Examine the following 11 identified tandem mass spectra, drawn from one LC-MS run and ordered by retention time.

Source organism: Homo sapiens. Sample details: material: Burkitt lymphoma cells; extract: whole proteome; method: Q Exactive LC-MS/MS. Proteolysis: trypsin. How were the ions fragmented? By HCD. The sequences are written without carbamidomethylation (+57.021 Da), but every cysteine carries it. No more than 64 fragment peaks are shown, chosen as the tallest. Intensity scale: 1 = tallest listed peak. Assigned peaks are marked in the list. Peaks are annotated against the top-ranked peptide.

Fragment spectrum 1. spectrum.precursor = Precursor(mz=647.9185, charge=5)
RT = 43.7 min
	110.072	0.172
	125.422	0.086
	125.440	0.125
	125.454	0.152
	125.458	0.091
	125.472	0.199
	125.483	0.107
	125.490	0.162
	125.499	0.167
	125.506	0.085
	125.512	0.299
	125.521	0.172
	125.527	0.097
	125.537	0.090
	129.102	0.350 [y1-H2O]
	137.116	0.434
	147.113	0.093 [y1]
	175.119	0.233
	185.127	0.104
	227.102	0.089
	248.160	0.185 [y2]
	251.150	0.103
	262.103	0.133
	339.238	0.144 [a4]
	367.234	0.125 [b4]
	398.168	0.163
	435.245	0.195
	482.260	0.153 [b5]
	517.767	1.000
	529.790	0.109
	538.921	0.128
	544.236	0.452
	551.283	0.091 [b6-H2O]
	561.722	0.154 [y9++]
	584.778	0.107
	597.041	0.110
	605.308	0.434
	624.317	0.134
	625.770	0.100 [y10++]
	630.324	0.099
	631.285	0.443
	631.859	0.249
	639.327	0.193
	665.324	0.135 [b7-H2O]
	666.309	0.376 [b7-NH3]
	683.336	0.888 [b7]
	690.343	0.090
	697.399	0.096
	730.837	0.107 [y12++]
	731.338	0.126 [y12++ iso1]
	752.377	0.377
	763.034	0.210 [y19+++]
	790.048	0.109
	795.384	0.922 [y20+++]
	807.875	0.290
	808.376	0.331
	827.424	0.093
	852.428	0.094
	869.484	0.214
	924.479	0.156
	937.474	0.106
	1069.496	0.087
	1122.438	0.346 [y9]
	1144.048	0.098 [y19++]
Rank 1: PGLVDSNPAPPESQEKKPLKPCCACPETK selected as M+1
Probability: 90%
Explained intensity: 34%; Protein: Cytochrome c oxidase copper chaperone (COX17, Q14061)

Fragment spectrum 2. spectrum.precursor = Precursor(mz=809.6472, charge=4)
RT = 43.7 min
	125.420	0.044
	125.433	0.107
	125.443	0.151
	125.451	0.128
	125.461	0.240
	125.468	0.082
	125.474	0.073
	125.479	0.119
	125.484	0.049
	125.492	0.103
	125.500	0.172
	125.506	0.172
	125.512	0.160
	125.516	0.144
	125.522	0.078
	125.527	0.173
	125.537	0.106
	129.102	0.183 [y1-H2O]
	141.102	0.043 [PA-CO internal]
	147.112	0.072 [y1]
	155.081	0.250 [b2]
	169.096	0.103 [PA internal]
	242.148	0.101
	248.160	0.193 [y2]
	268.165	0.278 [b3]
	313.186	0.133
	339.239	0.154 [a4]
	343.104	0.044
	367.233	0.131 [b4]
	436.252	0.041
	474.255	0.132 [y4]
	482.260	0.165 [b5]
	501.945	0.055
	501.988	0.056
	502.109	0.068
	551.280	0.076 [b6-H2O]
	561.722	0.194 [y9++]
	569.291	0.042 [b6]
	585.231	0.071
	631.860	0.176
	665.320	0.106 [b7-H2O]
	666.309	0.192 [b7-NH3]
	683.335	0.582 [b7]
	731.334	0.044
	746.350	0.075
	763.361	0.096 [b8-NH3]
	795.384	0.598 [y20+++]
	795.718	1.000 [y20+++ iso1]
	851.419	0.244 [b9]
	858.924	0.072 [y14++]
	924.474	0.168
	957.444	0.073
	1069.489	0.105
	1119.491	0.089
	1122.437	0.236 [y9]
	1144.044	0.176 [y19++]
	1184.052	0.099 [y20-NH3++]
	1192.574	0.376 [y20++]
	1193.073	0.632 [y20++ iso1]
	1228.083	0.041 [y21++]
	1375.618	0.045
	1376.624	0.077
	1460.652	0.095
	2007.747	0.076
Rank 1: PGLVDSNPAPPESQEKKPLKPCCACPETK selected as M+1
Probability: 90%
Explained intensity: 64%; Protein: Cytochrome c oxidase copper chaperone (COX17, Q14061)

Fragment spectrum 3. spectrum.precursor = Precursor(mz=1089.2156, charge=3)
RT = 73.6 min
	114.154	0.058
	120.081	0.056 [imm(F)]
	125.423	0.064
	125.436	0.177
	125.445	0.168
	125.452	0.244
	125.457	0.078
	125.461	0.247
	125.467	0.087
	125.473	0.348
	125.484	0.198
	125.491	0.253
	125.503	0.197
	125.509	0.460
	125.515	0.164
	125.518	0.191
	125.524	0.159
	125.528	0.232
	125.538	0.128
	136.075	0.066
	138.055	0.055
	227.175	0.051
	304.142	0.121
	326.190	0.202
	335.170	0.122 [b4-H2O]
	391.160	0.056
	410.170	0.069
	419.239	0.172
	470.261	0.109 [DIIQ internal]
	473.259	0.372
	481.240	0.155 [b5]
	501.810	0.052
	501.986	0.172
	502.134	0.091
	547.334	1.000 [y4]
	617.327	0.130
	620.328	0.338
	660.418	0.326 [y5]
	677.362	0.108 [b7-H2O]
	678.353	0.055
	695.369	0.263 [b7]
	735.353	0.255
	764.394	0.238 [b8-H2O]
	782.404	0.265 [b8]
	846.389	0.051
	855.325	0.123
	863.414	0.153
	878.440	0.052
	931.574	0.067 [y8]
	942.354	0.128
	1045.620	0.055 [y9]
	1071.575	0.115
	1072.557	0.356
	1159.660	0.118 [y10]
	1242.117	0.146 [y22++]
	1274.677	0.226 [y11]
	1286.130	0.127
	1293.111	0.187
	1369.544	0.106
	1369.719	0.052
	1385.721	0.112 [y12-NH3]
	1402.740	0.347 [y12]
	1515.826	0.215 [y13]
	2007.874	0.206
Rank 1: PGPTQTLSPNGENNNDIIQDNNGTIIPFRK selected as M+1
Probability: 90%
Explained intensity: 35%; Protein: Microtubule-associated protein RP/EB family member 2 (MAPRE2, Q15555)

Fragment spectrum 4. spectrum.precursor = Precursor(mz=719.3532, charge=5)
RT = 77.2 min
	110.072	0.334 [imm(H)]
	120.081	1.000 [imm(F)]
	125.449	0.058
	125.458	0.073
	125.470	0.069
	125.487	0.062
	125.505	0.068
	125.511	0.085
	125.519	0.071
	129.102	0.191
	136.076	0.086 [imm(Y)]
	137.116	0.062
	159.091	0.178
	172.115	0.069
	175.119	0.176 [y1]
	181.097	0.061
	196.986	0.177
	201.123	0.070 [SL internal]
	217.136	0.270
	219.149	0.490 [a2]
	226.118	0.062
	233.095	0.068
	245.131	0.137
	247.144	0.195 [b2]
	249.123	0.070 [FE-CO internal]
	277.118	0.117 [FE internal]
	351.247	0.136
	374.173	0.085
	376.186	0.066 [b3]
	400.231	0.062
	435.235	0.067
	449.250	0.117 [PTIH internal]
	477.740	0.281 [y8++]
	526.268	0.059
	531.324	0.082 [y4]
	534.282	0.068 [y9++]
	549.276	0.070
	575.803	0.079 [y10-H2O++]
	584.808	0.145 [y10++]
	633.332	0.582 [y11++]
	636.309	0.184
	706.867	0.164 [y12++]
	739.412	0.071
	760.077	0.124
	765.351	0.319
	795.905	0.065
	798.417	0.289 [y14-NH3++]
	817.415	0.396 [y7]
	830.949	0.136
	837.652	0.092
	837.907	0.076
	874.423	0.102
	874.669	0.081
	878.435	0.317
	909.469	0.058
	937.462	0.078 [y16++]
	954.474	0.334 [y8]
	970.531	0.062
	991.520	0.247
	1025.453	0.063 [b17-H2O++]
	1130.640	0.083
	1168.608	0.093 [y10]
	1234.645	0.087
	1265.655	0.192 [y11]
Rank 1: VFEMSQDKNLYHNLCTSLFPTIHGNDEVKR
Probability: 90%
Explained intensity: 56%; Protein: DNA replication licensing factor MCM6 (MCM6, Q14566)

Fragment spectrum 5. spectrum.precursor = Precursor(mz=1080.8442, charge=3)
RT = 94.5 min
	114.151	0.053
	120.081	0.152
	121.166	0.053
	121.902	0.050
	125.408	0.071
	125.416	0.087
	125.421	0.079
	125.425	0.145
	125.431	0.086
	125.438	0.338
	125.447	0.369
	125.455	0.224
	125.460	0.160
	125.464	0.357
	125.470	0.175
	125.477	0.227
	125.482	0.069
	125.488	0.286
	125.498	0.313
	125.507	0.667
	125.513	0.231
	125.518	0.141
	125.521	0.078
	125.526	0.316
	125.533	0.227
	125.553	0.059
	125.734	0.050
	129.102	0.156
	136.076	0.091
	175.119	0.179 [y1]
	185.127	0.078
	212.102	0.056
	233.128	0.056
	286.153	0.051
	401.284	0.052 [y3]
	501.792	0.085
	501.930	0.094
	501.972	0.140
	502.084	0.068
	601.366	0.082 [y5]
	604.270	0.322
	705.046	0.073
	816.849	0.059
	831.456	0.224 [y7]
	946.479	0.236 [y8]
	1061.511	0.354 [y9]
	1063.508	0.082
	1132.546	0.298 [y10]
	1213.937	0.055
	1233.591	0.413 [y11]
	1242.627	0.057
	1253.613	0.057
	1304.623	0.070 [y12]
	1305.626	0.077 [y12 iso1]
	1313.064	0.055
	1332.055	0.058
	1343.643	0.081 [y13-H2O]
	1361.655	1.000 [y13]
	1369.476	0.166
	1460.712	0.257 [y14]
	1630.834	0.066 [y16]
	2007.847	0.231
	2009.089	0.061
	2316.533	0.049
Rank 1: EKNTSSETTMEEELGLVGATADDTEAELIR selected as M+1
Probability: 90%
Explained intensity: 32%; Protein: Condensin complex subunit 1 (NCAPD2, Q15021)

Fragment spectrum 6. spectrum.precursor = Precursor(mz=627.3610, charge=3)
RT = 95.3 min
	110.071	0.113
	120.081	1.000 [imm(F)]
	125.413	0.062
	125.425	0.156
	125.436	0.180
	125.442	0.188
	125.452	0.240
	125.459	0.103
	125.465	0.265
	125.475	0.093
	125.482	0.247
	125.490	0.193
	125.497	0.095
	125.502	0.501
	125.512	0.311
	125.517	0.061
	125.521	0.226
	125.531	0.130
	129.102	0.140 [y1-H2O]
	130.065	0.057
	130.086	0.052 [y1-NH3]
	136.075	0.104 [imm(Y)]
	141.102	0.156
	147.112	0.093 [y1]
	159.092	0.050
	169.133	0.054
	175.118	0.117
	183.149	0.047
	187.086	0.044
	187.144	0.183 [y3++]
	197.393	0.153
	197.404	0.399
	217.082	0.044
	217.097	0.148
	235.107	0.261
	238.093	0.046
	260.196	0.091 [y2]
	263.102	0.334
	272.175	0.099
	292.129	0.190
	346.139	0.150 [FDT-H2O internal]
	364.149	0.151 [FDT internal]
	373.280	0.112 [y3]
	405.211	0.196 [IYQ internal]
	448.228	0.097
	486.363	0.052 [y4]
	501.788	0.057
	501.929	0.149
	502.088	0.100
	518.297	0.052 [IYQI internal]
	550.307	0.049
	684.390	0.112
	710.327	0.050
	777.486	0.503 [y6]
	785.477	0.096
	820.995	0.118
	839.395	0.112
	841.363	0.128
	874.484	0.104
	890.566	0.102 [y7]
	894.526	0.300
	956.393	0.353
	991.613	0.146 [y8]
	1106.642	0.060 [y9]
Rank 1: [Acetyl]-RVNSKFDTIYQILLK
Probability: 99%
Explained intensity: 31%; Protein: E3 ubiquitin/ISG15 ligase TRIM25 (TRIM25, Q14258)

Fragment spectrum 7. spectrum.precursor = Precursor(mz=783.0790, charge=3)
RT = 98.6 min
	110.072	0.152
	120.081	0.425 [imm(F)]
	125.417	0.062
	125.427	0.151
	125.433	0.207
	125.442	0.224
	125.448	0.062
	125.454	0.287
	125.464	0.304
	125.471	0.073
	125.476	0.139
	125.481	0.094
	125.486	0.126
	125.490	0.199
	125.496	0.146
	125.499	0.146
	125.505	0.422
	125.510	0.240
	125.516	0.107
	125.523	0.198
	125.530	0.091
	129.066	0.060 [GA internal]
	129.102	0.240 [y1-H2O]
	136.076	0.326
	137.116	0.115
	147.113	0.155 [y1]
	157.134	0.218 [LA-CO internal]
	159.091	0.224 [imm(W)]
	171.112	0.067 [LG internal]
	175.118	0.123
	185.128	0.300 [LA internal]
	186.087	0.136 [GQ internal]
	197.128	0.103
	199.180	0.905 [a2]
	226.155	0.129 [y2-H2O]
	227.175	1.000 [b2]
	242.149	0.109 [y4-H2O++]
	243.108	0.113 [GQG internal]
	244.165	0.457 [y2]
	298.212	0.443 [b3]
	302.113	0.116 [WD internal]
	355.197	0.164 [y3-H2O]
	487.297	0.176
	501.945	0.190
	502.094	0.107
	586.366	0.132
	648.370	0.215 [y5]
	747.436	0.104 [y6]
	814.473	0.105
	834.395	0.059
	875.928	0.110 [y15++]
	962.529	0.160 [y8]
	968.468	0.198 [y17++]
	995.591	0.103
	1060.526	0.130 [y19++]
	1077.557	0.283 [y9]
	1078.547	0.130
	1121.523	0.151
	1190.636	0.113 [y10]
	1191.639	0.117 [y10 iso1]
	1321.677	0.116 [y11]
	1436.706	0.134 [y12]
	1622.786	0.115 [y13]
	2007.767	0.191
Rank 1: LLALGQGAWDMIDSQVFKEPK selected as M+1
Probability: 90%
Explained intensity: 56%; Protein: Negative elongation factor B (NELFB, Q8WX92)

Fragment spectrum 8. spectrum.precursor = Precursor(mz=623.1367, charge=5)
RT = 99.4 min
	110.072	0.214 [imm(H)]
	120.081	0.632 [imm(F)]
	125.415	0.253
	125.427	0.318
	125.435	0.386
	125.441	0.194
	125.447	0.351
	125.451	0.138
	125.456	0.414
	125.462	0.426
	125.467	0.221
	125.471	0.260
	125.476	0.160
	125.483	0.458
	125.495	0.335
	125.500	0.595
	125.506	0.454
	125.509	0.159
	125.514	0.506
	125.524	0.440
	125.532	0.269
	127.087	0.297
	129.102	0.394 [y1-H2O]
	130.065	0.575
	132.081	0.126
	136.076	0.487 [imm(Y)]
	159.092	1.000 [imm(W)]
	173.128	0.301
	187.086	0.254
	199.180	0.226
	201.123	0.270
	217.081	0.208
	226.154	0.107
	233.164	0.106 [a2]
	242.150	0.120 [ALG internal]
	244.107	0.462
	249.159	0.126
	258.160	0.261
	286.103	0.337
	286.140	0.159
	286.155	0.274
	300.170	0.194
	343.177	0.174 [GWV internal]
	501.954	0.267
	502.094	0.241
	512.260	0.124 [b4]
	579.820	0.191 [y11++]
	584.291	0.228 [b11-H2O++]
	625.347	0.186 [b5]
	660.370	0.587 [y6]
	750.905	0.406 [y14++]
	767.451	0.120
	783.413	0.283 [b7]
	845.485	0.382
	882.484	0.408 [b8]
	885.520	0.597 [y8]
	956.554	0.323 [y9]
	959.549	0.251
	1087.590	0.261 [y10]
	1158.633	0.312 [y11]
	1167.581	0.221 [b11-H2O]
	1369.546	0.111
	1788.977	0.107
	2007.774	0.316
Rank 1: LFNHLSAVSESIQALGWVAMAPKPGPYVK selected as M+1
Probability: 90%
Explained intensity: 37%; Protein: Adenylyl cyclase-associated protein 1 (CAP1, Q01518)

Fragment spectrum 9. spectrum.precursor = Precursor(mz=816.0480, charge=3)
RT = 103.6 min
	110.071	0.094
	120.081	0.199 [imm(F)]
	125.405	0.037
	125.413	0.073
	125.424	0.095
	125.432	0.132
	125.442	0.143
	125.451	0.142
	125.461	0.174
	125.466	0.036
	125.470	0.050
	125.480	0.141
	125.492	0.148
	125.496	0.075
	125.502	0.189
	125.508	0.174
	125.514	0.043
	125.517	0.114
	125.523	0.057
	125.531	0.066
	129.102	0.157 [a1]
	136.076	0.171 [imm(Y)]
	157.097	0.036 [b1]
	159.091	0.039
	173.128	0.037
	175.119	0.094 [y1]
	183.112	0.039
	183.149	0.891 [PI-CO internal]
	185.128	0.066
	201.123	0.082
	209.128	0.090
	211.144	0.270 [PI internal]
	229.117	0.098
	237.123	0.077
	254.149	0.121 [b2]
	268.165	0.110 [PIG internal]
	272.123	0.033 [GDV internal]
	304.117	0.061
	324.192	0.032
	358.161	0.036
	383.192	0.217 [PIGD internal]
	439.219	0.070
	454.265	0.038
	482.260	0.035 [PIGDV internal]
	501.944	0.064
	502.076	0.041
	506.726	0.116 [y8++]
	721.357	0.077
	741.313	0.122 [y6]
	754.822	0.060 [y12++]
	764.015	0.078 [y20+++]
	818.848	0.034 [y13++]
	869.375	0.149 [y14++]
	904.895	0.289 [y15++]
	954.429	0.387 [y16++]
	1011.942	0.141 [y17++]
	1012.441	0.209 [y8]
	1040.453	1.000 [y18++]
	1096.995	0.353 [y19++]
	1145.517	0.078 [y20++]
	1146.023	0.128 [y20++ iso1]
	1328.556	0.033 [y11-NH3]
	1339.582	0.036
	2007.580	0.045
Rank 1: [Carbamyl]-LPIGDVATQYFADRDMFCAGR
Probability: 99%
Explained intensity: 65%; Protein: T-complex protein 1 subunit eta (CCT7, Q99832)

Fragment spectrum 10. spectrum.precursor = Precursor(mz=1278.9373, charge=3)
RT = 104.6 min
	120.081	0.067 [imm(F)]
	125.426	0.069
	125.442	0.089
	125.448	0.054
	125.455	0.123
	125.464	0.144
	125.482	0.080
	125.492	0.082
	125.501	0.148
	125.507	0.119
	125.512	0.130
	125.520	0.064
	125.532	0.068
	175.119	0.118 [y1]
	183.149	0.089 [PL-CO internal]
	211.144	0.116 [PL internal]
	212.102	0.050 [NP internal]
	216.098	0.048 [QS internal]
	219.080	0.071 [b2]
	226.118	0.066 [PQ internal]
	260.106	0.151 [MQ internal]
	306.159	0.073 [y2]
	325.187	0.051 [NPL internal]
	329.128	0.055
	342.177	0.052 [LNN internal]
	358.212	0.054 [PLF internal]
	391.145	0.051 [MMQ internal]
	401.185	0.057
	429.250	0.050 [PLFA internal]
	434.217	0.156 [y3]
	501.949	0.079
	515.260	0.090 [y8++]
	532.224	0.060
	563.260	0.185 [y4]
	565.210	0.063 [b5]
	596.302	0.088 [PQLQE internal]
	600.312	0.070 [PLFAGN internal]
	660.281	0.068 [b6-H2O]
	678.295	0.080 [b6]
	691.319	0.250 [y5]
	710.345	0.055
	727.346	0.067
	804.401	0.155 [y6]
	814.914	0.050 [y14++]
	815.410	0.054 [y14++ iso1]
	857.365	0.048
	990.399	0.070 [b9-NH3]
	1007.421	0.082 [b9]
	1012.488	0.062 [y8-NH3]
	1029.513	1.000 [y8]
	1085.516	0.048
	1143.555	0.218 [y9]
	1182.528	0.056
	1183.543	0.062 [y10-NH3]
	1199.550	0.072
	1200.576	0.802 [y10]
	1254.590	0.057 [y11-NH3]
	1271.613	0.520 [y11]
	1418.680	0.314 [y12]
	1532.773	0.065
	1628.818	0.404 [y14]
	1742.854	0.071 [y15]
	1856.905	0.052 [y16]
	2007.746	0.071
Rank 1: SMMQSLSQNPDLAAQMMLNNPLFAGNPQLQEQMR selected as M+1
Probability: 90%
Explained intensity: 76%; Protein: Ubiquilin-1 (UBQLN1, Q9UMX0)

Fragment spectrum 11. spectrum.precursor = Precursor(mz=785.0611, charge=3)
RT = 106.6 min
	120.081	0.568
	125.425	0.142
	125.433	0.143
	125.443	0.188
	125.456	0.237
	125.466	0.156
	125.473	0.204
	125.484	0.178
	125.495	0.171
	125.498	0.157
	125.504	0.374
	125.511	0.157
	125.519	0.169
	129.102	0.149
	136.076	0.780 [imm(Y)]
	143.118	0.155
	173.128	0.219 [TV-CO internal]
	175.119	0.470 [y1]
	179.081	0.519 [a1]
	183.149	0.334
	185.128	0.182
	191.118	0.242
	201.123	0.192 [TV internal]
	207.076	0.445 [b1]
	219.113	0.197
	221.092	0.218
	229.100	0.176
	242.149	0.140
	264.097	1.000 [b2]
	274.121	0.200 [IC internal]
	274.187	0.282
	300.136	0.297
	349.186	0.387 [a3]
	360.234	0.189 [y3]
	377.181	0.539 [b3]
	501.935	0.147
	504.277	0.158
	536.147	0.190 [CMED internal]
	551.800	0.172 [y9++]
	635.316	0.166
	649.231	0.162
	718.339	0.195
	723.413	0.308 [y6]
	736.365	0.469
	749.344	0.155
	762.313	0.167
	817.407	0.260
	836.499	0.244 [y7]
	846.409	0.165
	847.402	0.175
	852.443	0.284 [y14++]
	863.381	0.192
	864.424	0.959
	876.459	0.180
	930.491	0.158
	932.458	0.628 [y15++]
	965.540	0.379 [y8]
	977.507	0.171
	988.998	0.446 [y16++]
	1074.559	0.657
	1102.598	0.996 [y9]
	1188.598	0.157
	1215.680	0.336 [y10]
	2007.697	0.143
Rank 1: [Carbamyl]-YGIICMEDLIHEIYTVGKR
Probability: 99%
Explained intensity: 47%; Protein: Large ribosomal subunit protein uL30 (RPL7, P18124)